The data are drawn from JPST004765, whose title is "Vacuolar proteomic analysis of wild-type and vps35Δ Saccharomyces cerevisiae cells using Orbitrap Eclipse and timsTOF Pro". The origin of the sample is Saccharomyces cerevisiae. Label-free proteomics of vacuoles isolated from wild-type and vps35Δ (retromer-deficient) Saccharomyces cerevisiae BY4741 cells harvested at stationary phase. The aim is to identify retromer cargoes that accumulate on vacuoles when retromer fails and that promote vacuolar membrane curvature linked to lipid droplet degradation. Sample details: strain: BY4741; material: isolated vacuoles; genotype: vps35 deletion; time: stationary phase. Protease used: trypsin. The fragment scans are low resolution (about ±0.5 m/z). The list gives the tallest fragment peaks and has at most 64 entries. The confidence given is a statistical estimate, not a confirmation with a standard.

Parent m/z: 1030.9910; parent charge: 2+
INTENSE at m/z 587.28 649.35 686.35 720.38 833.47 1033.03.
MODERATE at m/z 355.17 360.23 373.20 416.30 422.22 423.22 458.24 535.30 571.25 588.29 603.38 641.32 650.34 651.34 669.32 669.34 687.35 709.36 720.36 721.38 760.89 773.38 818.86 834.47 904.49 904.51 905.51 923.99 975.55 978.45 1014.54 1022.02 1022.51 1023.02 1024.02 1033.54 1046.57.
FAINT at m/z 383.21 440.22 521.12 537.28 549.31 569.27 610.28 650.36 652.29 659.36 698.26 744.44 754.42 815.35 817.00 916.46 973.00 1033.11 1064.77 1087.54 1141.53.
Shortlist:
- SQNQEVSGNAAAALANLC(cam)SR	99%
Theoretical neutral mass: 2059.9705 Da; Share of listed intensity explained: 56%; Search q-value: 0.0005; Protein: Vacuolar protein 8 (VAC8, P39968); Residues: 428-447; Taxon: Saccharomyces cerevisiae; Termini: one end was not made by the enzyme; Order taken from the database: S1-Q4, G8-A10, C18-R20
Ion assignments:
422.22 y3
440.22 b4-H2O
458.24 b4
535.30 y4
569.27 b5-H2O
587.28 b5
588.29 b5 13C
649.35 y5
650.34 y5 13C
669.34 b6-NH3
686.35 b6
687.35 b6 13C
720.38 y6
721.38 y6 13C
773.38 b7
833.47 y7
834.47 y7 13C
904.51 y8
916.46 a9
975.55 y9
1022.02 p-H2O^2+
1046.57 y10